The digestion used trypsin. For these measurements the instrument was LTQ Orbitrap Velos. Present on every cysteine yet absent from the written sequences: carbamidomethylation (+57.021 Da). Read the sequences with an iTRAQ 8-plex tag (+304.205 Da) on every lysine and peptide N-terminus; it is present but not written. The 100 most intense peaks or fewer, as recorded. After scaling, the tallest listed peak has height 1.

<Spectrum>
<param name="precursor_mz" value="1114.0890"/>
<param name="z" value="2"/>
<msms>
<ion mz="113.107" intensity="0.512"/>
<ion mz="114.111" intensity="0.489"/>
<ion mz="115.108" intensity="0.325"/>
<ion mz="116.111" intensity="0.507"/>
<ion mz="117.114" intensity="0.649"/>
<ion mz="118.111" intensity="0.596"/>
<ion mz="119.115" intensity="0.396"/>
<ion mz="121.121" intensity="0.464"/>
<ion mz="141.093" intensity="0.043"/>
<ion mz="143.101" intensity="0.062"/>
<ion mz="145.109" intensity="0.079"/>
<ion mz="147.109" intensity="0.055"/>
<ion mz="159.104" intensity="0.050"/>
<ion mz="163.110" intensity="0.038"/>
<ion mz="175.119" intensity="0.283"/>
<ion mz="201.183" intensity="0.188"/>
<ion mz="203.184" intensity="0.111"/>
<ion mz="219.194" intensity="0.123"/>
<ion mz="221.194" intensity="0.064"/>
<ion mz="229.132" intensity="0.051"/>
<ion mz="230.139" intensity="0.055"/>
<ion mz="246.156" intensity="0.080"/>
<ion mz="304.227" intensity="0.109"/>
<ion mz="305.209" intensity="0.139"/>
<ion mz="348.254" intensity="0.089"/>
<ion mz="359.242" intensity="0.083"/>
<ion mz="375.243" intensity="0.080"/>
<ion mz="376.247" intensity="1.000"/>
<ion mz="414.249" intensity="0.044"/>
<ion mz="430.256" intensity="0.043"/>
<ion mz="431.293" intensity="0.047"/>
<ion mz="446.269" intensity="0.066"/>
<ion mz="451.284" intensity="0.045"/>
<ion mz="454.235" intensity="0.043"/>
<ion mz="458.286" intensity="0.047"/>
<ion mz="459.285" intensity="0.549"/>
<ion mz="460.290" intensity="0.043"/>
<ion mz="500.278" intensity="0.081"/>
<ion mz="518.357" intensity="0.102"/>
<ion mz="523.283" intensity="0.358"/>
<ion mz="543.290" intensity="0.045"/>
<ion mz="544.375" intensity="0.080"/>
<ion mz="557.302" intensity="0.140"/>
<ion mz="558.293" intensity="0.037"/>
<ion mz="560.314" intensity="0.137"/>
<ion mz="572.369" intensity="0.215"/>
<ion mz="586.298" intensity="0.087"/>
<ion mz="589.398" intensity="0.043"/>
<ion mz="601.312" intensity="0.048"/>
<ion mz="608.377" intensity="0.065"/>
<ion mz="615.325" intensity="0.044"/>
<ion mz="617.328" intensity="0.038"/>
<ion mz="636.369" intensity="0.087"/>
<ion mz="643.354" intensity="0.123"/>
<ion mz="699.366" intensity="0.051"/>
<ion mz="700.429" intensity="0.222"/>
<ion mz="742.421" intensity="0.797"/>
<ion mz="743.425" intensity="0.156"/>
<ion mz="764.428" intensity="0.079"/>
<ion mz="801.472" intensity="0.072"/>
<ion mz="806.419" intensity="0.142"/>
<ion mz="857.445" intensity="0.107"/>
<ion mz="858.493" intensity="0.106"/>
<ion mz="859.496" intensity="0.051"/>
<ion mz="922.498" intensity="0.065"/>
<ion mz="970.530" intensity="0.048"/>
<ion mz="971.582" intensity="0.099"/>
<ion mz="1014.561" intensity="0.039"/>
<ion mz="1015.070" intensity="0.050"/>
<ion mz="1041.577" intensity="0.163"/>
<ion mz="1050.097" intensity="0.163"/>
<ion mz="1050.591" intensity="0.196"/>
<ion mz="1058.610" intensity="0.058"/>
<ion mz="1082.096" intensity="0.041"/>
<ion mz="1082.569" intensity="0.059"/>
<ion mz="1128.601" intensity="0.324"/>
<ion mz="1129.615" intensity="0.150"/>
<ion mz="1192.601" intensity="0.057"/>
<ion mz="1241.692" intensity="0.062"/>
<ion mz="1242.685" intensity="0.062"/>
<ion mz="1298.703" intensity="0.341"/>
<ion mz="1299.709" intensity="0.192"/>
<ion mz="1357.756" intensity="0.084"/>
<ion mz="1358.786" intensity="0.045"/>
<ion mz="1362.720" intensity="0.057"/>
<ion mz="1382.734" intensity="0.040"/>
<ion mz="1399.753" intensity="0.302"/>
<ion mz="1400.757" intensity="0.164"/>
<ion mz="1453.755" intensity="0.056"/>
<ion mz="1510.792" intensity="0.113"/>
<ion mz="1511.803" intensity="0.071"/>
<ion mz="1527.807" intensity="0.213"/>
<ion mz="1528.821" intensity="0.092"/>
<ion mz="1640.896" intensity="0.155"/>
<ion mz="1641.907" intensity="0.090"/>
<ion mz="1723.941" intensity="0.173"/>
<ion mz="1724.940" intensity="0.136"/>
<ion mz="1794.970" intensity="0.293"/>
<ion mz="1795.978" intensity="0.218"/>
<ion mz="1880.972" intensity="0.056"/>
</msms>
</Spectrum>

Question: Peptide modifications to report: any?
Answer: Yes, the peptide bears oxidation on M2 and oxidation on M13.

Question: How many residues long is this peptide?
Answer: It contains 18 residues.

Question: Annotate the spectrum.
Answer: 113.107 reporter ion; 114.111 reporter ion; 115.108 reporter ion; 116.111 reporter ion; 117.114 reporter ion; 118.111 reporter ion; 119.115 reporter ion; 121.121 reporter ion; 175.119 y1; 229.132 y2-NH3; 246.156 y2; 348.254 a1; 359.242 y3; 376.247 b1; 446.269 y4; 459.285 b2-CH4SO; 460.290 b2-CH4SO M+1; 523.283 b2; 543.290 y5-NH3; 560.314 y5; 572.369 b3-CH4SO; 608.377 a3; 636.369 b3; 643.354 y6-CH4SO; 700.429 b4-CH4SO; 742.421 y7-CH4SO; 743.425 y7-CH4SO M+1; 764.428 b4; 801.472 b5-CH4SO; 806.419 y7; 857.445 y8-CH4SO; 858.493 b6-CH4SO; 859.496 b6-CH4SO M+1; 922.498 b6; 970.530 y9-CH4SO; 971.582 b7-CH4SO; 1058.610 b8-CH4SO; 1082.096 precursor-CH4SO++; 1128.601 y11-CH4SO; 1192.601 y11; 1241.692 y12-CH4SO; 1242.685 y12-CH4SO M+1; 1298.703 y13-CH4SO; 1299.709 y13-CH4SO M+1; 1357.756 b11-CH4SO; 1399.753 y14-CH4SO; 1400.757 y14-CH4SO M+1; 1527.807 y15-CH4SO; 1528.821 y15-CH4SO M+1; 1640.896 y16-CH4SO; 1641.907 y16-CH4SO M+1

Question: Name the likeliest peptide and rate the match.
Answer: AM(ox)IQTGISAIDVM(ox)NSIAR (confidence 99%)

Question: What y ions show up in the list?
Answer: y1, y2, y3, y4, y5, y7 and y11.

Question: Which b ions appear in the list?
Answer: b1, b2, b3, b4 and b6.

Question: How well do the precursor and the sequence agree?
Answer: The expected m/z is 1114.0900, making the error -0.9 ppm.